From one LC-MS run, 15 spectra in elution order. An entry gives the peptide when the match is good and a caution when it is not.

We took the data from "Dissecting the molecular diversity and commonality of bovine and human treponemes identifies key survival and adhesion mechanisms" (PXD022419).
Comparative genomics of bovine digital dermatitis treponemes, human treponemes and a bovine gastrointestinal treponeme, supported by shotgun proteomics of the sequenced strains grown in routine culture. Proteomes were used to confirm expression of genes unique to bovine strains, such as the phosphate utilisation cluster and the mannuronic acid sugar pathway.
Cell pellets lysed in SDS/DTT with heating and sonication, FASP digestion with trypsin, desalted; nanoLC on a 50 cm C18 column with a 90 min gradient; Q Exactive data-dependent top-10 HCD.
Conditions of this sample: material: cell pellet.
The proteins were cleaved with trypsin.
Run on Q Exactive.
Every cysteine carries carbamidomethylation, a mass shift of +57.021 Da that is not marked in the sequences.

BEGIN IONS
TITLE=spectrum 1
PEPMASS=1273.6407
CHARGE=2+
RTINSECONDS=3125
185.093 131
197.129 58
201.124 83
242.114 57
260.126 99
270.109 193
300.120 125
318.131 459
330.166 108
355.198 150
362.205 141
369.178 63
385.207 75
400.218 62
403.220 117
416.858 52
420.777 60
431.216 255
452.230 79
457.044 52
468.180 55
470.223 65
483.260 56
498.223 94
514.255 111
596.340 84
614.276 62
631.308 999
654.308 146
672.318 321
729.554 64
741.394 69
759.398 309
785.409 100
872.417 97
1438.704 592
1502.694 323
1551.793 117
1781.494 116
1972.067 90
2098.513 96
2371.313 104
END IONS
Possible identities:
1. TTDITGTIQLPDGVEM[Oxidation]VKPGDNTK	0.90
Theoretical neutral mass: 2545.2581 Da; Share of listed intensity explained: 60%
Identified fragments: 631.308 [y6], 318.131 [b3], 672.318 [b7-H2O], 759.398 [y7], 431.216 [b4], 270.109 [internal PDG], 362.205 [y3], 185.093 [b2-H2O], 300.120 [b3-H2O], 403.220 [a4], 514.255 [b5-H2O], 330.166 [internal TDI], 785.409 [b8-H2O], 260.126 [internal TGT], 498.223 [internal PDGVE], 741.394 [y7-H2O], 369.178 [internal PDGV], 400.218 [internal GTIQ], 614.276 [y6-NH3], 242.114 [internal TGT-H2O]

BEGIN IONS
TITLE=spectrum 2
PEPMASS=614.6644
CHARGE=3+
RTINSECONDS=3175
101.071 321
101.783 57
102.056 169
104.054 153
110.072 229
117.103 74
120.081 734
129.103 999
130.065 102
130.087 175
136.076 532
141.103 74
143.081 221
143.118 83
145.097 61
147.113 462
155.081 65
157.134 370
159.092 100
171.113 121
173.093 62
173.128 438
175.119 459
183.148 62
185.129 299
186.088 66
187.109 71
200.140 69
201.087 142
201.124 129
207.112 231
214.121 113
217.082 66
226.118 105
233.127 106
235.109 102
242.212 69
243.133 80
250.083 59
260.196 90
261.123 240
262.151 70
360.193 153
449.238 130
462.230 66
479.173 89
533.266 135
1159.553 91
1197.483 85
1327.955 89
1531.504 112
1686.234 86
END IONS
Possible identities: unidentified

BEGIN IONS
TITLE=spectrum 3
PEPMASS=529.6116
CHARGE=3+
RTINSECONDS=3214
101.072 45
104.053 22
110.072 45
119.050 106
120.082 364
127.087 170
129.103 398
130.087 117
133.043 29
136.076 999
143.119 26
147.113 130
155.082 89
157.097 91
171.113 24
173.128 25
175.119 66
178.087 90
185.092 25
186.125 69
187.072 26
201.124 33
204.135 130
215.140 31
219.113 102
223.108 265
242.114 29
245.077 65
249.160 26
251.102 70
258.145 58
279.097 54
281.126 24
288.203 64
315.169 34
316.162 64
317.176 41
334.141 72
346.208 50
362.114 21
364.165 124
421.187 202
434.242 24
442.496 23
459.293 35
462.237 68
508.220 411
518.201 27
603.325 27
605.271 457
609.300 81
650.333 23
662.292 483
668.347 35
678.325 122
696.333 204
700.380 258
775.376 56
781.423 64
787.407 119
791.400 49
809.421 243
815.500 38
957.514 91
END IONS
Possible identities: unassigned

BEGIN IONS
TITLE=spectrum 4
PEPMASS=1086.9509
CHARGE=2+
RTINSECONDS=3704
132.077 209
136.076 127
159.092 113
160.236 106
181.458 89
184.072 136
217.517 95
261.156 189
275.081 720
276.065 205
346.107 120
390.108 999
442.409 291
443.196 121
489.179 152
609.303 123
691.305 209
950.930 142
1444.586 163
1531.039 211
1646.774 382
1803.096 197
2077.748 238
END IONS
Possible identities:
1. NCDVVEYCVEDVWDENK	0.90
Theoretical neutral mass: 2171.8776 Da; Share of listed intensity explained: 51%
Identified fragments: 390.108 [b3], 275.081 [b2], 691.305 [y5], 276.065 [internal CD], 261.156 [y2], 489.179 [b4], 136.076 [imm(Y)], 159.092 [imm(W)]

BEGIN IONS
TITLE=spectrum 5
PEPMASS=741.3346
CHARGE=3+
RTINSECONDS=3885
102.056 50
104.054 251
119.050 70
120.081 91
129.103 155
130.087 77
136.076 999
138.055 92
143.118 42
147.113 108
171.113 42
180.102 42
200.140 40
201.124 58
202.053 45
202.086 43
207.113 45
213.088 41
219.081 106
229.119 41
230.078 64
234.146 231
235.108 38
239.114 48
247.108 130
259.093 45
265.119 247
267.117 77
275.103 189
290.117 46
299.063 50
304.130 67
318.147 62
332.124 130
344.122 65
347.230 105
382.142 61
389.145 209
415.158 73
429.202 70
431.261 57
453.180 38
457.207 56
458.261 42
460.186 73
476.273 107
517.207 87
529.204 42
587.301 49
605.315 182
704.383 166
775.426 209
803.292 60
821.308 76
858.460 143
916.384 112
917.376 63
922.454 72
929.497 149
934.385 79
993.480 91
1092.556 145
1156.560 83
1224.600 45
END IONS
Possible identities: unknown
Some peaks fit a peptide that may have been co-isolated: EYGGAGGDNLMYAM[Oxidation]AVEELSK (3+, m/z 741.00): 147.113 [y1], 234.146 [y2], 347.230 [y3], 476.273 [y4], 605.315 [y5], 704.383 [y6], 821.308 [b9], 922.454 [y8], 934.385 [b10], 1156.560 [y10]

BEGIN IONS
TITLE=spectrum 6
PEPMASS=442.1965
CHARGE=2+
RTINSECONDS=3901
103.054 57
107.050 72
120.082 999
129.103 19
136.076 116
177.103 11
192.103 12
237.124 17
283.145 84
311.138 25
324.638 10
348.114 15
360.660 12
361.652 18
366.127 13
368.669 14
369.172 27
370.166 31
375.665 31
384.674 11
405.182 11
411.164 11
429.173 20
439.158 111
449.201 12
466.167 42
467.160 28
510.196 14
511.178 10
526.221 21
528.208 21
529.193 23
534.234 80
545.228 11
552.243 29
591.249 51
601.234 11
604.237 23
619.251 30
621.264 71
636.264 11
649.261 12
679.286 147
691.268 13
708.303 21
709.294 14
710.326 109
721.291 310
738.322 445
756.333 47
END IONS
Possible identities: not identified

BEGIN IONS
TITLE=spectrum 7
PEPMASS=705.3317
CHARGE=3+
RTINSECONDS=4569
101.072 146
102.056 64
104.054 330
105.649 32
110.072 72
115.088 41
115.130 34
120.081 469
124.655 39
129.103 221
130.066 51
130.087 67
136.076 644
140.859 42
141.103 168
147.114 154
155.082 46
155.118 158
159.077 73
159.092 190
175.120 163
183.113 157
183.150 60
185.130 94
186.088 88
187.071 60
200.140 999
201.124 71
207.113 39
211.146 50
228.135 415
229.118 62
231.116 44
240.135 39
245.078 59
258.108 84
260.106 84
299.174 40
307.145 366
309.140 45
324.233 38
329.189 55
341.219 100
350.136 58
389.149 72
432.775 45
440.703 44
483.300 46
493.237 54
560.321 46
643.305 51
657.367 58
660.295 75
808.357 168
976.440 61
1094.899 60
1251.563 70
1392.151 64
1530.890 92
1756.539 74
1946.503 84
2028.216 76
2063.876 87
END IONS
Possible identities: unknown

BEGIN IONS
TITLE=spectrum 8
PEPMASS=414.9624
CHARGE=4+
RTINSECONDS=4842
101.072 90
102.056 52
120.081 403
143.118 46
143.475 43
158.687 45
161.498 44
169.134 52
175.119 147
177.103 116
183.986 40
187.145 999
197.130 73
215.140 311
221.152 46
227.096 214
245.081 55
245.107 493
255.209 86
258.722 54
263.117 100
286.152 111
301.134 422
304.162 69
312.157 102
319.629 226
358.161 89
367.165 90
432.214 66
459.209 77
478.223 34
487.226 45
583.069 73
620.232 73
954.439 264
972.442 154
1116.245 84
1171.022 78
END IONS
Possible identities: unknown

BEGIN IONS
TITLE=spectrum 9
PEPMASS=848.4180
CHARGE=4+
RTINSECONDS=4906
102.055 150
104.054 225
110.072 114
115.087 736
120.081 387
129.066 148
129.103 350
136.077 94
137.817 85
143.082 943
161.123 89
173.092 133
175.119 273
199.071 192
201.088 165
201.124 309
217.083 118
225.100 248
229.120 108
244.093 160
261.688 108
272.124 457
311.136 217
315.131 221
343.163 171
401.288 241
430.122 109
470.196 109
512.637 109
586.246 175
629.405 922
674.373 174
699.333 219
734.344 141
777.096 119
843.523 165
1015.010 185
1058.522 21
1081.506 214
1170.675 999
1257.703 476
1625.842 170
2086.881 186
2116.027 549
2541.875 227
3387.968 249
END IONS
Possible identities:
1. AAEAGADILDTAISSM[Oxidation]SMGTSHSPTETIVEILR	0.45
2. AAEAGADILDTAISSMSM[Oxidation]GTSHSPTETIVEILR	0.45
Identified fragments, assuming the first: 1170.675 [y10], 143.082 [b2], 629.405 [y5], 115.087 [a2], 1257.703 [y11], 272.124 [b3], 201.124 [internal IS], 175.119 [y1], 225.100 [internal SH], 401.288 [y3], 104.054 [imm(M)], 315.131 [internal AGAD], 699.333 [b8], 199.071 [internal DT-H2O], 586.246 [b7], 343.163 [b4], 843.523 [y7], 201.088 [internal AE], 244.093 [internal GAD], 102.055 [imm(E)], 129.066 [internal AG], 173.092 [internal TA], 217.083 [internal DT], 110.072 [imm(H)], 229.120 [internal DI]

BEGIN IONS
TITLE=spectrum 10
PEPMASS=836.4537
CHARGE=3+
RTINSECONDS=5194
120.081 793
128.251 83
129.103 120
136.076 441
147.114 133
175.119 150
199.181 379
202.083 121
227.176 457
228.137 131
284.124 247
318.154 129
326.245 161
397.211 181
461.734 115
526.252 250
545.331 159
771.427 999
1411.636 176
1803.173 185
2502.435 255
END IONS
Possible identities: not identified

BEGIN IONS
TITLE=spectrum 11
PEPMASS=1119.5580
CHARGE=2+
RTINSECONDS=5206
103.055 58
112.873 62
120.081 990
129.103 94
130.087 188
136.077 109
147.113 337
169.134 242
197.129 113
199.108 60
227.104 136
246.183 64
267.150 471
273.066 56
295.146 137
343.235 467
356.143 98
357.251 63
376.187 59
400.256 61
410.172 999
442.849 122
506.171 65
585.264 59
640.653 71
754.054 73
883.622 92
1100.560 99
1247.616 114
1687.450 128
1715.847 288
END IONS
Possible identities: unassigned

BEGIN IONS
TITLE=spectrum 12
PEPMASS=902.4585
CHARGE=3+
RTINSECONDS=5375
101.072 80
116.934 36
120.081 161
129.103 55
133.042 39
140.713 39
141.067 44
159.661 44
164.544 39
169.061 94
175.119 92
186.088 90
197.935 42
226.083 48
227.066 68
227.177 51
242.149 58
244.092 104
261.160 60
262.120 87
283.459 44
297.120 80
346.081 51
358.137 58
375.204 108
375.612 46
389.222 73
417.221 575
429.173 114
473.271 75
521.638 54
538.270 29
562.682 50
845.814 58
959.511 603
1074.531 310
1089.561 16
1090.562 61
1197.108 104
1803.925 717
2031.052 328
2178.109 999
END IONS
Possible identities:
1. ANQDVFNIFLQILDDGRLTDGQGR	0.90
Theoretical neutral mass: 2704.3569 Da; Share of listed intensity explained: 81%
Identified fragments: 2178.109 [y19], 1803.925 [b16], 959.511 [y9], 417.221 [y4], 2031.052 [y18], 1074.531 [y10], 120.081 [imm(F)], 429.173 [b4], 375.204 [internal FNI], 244.092 [internal QD], 169.061 [b2-NH3], 175.119 [y1], 186.088 [b2], 262.120 [internal FN], 101.072 [imm(Q)], 297.120 [b3-NH3], 261.160 [internal IF], 358.137 [internal NQD], 242.149 [internal LQ], 227.177 [internal IL], 1089.561 [y19 2+]

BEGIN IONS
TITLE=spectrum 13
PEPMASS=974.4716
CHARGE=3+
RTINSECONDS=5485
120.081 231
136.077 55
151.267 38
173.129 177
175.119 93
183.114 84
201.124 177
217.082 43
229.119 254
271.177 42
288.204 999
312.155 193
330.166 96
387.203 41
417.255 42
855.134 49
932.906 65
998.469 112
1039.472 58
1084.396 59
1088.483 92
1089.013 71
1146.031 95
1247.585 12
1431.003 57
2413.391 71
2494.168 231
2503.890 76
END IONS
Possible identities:
1. LDTVGFLVVDEADRMFDMGFYPDLR	0.90
Theoretical neutral mass: 2920.3776 Da; Share of listed intensity explained: 64%
Identified fragments: 288.204 [y2], 229.119 [b2], 120.081 [imm(F)], 312.155 [b3-H2O], 201.124 [a2], 998.469 [y8], 330.166 [b3], 175.119 [y1], 136.077 [imm(Y)], 217.082 [internal DT], 271.177 [y2-NH3]

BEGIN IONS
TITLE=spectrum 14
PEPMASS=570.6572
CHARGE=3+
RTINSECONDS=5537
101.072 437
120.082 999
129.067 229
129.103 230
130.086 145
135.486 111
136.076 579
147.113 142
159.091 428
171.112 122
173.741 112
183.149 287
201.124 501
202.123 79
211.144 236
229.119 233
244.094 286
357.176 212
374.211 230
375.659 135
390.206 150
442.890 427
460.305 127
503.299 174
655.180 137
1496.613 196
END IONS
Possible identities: unknown

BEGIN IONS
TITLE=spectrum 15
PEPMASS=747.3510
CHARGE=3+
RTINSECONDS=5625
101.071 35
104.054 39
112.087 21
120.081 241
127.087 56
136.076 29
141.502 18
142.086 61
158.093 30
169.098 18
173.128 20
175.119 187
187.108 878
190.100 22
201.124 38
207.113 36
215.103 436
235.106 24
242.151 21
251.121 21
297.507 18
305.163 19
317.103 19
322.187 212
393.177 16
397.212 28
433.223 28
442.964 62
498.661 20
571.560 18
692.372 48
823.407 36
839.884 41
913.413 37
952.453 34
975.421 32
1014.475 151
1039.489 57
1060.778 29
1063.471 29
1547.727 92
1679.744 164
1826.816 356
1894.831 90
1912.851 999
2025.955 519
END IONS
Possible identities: unknown